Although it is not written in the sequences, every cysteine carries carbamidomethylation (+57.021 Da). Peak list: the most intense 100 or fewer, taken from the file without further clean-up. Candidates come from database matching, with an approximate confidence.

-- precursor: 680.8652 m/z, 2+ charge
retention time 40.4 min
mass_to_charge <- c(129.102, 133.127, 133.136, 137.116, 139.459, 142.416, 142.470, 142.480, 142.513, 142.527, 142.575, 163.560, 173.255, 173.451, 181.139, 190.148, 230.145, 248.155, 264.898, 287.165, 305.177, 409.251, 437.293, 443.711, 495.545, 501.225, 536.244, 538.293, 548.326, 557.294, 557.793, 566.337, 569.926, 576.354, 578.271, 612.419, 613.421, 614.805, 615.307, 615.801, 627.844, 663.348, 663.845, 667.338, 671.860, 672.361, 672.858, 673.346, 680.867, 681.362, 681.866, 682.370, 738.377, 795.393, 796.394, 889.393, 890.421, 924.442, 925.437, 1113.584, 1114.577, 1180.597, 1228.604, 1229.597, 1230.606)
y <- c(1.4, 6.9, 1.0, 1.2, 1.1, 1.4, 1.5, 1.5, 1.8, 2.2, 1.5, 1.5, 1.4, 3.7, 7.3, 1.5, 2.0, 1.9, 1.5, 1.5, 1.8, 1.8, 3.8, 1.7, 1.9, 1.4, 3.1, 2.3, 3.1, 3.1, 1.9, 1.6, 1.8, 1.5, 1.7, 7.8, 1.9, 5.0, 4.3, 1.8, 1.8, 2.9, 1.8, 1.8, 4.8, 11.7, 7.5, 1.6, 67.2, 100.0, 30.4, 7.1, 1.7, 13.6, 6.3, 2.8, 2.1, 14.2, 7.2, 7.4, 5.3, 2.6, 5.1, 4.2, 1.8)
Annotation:
181.139 y1
190.148 GK[Label:2H(4)] internal
230.145 b2-H2O
248.155 b2
287.165 b3-H2O
305.177 b3
409.251 y3
437.293 b4
538.293 y4
548.326 b5-H2O
557.294 y10^2
557.793 y10^2 iso1
566.337 b5
614.805 y11^2
615.307 y11^2 iso1
667.338 y5
671.860 prec-H2O^2
672.361 prec-NH3^2
672.858 prec-NH3^2 iso1
680.867 prec^2
681.362 prec^2 iso1
681.866 prec^2 iso2
682.370 prec^2 iso3
738.377 y6
795.393 y7
796.394 y7 iso1
924.442 y8
925.437 y8 iso1
1113.584 y10
1180.597 b11
1228.604 y11
1229.597 y11 iso1
1230.606 y11 iso2
Top candidate: K[Label:2H(4)]DGK[Label:2H(4)]EGAEEIDR[Label:13C(6)]
Conf.: near certain, 99%
Not ruled out: -
Molecular formula: C48[13C]6H83[2H]8N17O23
Intensity explained: 82%
Protein match: Pre-mRNA-splicing factor 38B (PRPF38B, Q5VTL8)
Location: 242-253
Precursor neutral mass: 1359.716 Da
Order not shown by the fragments: I10-D11

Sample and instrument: The material is from Homo sapiens. Conditions of this sample: strain: HEK293T; material: cells; extract: FLAG pull-down of PP7-tagged RNA. Protein digestion was performed with trypsin. The spectra come from Orbitrap Fusion, and fragmentation was by HCD.